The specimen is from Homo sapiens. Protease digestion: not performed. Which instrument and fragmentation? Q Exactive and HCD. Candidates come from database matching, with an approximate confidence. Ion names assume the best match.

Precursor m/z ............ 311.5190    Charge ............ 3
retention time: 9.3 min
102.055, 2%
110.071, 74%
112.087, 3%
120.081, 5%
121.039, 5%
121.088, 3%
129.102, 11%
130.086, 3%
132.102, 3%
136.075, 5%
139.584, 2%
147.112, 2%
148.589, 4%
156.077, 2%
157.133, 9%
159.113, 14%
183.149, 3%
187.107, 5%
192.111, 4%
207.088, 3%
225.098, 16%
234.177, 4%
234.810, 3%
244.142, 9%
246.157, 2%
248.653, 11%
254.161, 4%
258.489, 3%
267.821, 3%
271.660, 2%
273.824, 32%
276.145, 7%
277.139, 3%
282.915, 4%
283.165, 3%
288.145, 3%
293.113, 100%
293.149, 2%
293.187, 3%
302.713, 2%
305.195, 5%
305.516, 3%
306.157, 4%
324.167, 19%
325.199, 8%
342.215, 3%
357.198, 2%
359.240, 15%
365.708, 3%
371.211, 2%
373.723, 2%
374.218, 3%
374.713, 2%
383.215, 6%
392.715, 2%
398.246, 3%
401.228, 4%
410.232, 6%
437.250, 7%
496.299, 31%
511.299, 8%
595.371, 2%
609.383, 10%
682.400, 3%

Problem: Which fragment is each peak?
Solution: y1 +L = 132.102 | y3 +RA = 359.240 | y4 +H = 496.299 | y4^2 = 248.653 | y5 +L = 609.383 | y5^2 = 305.195 | y7^2 +SV = 398.246 | b2 +HS = 225.098 | b3 +V = 324.167 | b4 +L = 437.250 | b6^2 +HR = 365.708 | b7^2 +A = 401.228 | y3-NH3 = 342.215 | b2-H2O = 207.088 | b3-H2O = 306.157 | b6-NH3^2 = 357.198 | b7-NH3^2 = 392.715 | p-H2O^3 = 305.516 | internal SV-CO = 159.113 | internal SV = 187.107 | imm H = 110.071 | imm R-NH3 = 112.087

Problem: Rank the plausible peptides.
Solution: {"HSVLHRAL": "99%"}

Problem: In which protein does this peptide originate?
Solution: Protein SFI1 homolog (SFI1, A8K8P3), residues 648 to 655.

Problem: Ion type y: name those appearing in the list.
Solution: y1, y3, y4, y5 and y7.

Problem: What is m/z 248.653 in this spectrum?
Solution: The annotation at m/z 248.653 is y4^2, which stands for the last 4 residues (HRAL), charge 2+.